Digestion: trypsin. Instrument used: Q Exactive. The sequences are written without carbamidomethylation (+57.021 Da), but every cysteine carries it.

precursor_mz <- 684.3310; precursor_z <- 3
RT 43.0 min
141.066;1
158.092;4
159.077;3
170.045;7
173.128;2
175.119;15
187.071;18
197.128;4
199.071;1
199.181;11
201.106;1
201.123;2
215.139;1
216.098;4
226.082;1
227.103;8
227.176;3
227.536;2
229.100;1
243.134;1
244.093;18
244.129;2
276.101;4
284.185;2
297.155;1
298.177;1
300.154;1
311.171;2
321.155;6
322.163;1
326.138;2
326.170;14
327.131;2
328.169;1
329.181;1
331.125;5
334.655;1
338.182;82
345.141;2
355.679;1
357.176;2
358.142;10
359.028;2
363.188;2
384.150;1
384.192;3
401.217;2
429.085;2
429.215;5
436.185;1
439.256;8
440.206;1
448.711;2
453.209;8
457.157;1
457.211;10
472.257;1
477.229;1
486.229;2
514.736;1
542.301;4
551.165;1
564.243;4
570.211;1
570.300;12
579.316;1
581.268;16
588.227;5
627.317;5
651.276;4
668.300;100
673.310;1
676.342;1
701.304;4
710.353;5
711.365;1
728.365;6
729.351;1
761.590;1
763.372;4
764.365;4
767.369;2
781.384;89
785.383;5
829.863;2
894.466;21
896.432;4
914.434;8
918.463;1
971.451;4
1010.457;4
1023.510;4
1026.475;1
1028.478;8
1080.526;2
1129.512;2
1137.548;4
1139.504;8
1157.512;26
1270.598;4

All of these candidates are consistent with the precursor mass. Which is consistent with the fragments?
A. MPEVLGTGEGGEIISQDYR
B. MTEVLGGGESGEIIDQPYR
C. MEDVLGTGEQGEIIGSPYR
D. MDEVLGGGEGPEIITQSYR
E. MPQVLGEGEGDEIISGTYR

A, which is MPEVLGTGEGGEIISQDYR.

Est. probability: 0.98
Fragment ions: y1 +R 175.12, y2 +Y 338.18, y3 +D 453.21, y4 +Q 581.27, y5 +S 668.30, y5(2+) 334.66, y6 +I 781.38, y7 +I 894.47, y8 +E 1023.51, y9 +G 1080.53, y10 +G 1137.55, b2 +MP 229.10, b3 +E 358.14, b4 +V 457.21, b5 +L 570.30, b6 +G 627.32, b7 +T 728.37, b8 +G 785.38, b9 +E 914.43, b10 +G 971.45, b11 +G 1028.48, b12 +E 1157.51, b13 +I 1270.60, y1-NH3 158.09, y2-NH3 321.16, y3-NH3 436.19, y4-NH3 564.24, y5-NH3 651.28, y5-NH3(2+) 326.14, y6-H2O 763.37, y6-NH3 764.37, b7-H2O 710.35, b8-H2O 767.37, b11-H2O 1010.46, b12-H2O 1139.50, a2 201.11, a4 429.22, a5 542.30, a12 1129.51, int GT-H2O 141.07, int GT 159.08, int IS-CO 173.13, int GE 187.07, int II-CO 199.18, int IS 201.12, int EI-CO 215.14, int SQ 216.10, int PE 227.10, int II 227.18, int EI 243.13, int QD 244.09, int GEI 300.15, int ISQ-H2O 311.17, int PEV 326.17, int ISQ 329.18, int SQD 331.13, int GTGE 345.14, int GGEI 357.18, int PEVL 439.26